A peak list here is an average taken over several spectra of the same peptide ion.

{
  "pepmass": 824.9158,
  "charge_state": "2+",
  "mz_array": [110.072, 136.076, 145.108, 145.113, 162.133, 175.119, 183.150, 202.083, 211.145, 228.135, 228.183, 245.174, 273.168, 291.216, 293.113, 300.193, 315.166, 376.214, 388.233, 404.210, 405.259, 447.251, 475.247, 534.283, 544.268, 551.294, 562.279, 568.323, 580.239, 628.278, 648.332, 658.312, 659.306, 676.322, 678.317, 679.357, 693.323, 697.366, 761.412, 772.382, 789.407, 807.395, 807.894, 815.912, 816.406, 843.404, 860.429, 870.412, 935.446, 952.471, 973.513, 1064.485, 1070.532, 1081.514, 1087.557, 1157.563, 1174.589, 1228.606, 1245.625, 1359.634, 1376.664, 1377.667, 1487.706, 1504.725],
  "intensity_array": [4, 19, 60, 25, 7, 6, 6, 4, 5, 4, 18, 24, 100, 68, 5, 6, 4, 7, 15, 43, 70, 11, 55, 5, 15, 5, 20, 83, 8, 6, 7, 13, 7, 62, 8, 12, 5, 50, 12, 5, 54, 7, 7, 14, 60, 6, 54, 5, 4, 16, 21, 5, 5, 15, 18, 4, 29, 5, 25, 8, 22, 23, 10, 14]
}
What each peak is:
| m/z | ion |
|---|---|
| 291.216 | y1 |
| 405.259 | y2 |
| 568.323 | y3 |
| 697.366 | y4 |
| 860.429 | y5 |
| 973.513 | y6 |
| 1087.557 | y7 |
| 1174.589 | y8 |
| 1245.625 | y9 |
| 1376.664 | y10 |
| 273.168 | b1 |
| 404.210 | b2 |
| 475.247 | b3 |
| 562.279 | b4 |
| 676.322 | b5 |
| 789.407 | b6 |
| 952.471 | b7 |
| 1081.514 | b8 |
| 388.233 | y2-NH3 |
| 551.294 | y3-NH3 |
| 679.357 | y4-H2O |
| 843.404 | y5-NH3 |
| 1070.532 | y7-NH3 |
| 1157.563 | y8-NH3 |
| 1228.606 | y9-NH3 |
| 1359.634 | y10-NH3 |
| 658.312 | b5-H2O |
| 772.382 | b6-NH3 |
| 935.446 | b7-NH3 |
| 1064.485 | b8-NH3 |
| 245.174 | a1 |
| 376.214 | a2 |
| 447.251 | a3 |
| 534.283 | a4 |
| 648.332 | a5 |
| 761.412 | a6 |
| 815.912 | parent-H2O++ |
| 816.406 | parent-NH3++ |
| 202.083 | int. SN |
| 228.135 | int. NL |
| 293.113 | int. YE |
| 315.166 | int. SNL |
| 136.076 | Y immonium |
| 145.108 | tag ion |
| 659.306 | b5-H2O 13C |
| 1377.667 | y10 13C |
Likeliest peptide: [+144.1021]-QMASNLYEYNK[+144.1021]
Probability: 99%
Modified residues: an iTRAQ 4-plex tag on the N-terminus and an iTRAQ 4-plex tag on K11
Molecular formula: C67[13C]6H113N17[15N]2O22S
Monoisotopic mass: 1647.8170 Da
Intensity explained: 88%
Backbone bonds with an ion: 10 of 10
Stretches of unproven order: none

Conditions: The sample was taken from Plasmodium falciparum. The peptide ions were fragmented by HCD.